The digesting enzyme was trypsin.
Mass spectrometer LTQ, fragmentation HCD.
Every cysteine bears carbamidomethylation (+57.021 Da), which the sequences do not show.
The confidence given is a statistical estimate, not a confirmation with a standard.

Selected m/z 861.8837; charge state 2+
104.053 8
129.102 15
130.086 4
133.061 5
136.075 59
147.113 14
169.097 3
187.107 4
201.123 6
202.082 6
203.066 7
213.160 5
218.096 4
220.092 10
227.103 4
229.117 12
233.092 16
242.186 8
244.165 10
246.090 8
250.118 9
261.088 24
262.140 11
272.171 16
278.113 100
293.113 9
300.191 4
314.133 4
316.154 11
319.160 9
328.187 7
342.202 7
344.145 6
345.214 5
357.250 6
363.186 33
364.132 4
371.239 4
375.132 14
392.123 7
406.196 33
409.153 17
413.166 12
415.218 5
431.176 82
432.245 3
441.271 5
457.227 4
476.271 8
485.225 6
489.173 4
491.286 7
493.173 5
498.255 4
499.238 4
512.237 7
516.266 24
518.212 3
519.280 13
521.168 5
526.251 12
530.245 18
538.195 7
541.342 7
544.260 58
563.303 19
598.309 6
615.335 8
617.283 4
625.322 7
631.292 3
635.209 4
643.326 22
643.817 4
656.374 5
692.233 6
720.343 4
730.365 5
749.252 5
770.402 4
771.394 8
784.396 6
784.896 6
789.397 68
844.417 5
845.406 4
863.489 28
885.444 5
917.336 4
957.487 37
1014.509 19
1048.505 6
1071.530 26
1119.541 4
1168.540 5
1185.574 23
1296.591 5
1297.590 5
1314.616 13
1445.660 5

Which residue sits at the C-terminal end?
Lysine (K)

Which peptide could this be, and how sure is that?
YNMENGGPAPESITDK
Certainty: 99%

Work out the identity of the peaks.
104.053 (Imm-M); 129.102 (y1-18); 130.086 (y1-17); 136.075 (Imm-Y); 147.113 (y1); 169.097 (internal-PA); 201.123 (internal-SI); 218.096 (internal-NM-28); 227.103 (internal-PE); 246.090 (internal-NM); 250.118 (a2); 261.088 (b2-17); 262.140 (y2); 278.113 (b2); 314.133 (internal-PES); 363.186 (y3); 375.132 (internal-NME); 392.123 (b3-17); 409.153 (b3); 476.271 (y4); 489.173 (internal-NMEN); 521.168 (b4-17); 538.195 (b4); 563.303 (y5); 635.209 (b5-17); 692.233 (b6-17); 749.252 (b7-17); 771.394 (y7-18); 789.397 (y7); 917.336 (b9-17); 957.487 (y9); 1014.509 (y10); 1071.530 (y11); 1168.540 (y12-17); 1185.574 (y12); 1297.590 (y13-17); 1314.616 (y13); 1445.660 (y14)

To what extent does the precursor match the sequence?
Using the theoretical m/z of 861.8856, one obtains an error of -2.2 ppm.

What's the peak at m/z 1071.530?
It is y11 at m/z 1071.530: the last 11 residues (GGPAPESITDK), charge 1+.

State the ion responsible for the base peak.
For m/z 278.113, the assignment is b2: the first 2 residues (YN), charge 1+.